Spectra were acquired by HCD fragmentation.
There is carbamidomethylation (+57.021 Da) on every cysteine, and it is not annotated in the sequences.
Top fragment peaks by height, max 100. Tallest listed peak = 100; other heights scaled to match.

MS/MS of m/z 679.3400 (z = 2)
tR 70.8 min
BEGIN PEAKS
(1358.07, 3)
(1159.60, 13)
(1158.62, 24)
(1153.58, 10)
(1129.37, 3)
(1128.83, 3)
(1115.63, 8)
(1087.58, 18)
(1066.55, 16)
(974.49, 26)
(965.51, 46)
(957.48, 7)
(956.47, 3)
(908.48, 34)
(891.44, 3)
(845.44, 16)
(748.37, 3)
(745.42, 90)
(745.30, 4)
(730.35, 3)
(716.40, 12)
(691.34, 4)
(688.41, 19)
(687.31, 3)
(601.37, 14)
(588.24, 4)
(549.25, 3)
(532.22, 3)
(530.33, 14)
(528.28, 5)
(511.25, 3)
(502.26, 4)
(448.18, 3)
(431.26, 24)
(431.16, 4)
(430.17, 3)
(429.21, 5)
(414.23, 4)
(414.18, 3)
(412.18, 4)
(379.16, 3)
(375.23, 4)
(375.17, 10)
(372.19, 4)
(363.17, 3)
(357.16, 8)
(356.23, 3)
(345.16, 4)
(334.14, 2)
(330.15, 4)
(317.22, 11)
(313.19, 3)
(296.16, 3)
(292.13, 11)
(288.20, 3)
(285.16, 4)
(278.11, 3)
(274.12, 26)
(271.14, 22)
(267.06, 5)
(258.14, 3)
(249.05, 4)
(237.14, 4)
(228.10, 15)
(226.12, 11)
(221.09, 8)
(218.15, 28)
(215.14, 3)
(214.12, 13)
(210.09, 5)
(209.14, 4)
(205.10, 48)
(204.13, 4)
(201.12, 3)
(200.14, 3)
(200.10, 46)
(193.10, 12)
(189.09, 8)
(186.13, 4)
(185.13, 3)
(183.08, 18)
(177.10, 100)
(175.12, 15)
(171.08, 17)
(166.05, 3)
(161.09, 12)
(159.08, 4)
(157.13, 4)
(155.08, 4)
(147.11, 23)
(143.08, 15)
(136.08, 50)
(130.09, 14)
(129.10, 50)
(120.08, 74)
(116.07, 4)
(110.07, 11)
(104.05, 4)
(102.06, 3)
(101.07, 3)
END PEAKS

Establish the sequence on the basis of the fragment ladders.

The uncharged mass of the precursor at m/z 679.3400 (2+) is 1356.665 Da.

y series | from C-terminus | start H2O + H+ (19.018):
y1 147.11: +128.09 = K
y2 218.15: +71.04 = A
y3 317.22: +99.07 = V
y4 431.26: +114.04 = N
y5 530.33: +99.07 = V
y6 601.37: +71.04 = A
y7 688.41: +87.04 = S
y8 745.42: +57.01 = G
y9 908.48: +163.06 = Y
y10 965.51: +57.03 = G
y11 1066.55: +101.04 = T
y12 1153.58: +87.03 = S
Step from the final y ion to the whole peptide (MH+): 204.09 = a gap (could be F + G, in either order)

Reading the b ions from the N-terminus, with a proton (1.007) as the start:
b2 205.10: +204.09 = a gap (could be F + G, in either order)
b3 292.13: +87.03 = S

What the steps support is {204.09}STGYGSAVNVAK; they leave the rest open.

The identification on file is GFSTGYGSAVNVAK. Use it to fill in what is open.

The gap of 204.09 is GF, calculated 204.090.
Peptide mass: 1356.667 Da (calculated).

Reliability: confident
Ion assignments:
120.08: immonium F
129.10: y1-H2O
130.09: y1-NH3
136.08: immonium Y
147.11: y1
159.08: TG internal
161.09: ST-CO internal
171.08: ST-H2O internal
177.10: a2
186.13: VN-CO internal
189.09: ST internal
193.10: GY-CO internal
200.14: y2-H2O
201.12: y2-NH3
205.10: b2
214.12: VN internal
218.15: y2
221.09: GY internal
274.12: b3-H2O
278.11: GYG internal
285.16: AVN internal
292.13: b3
313.19: VNV internal
317.22: y3
372.19: SAVN internal
375.17: b4-H2O
379.16: TGYG internal
414.23: y4-NH3
431.26: y4
530.33: y5
601.37: y6
688.41: y7
745.42: y8
908.48: y9
965.51: y10
1066.55: y11
1153.58: y12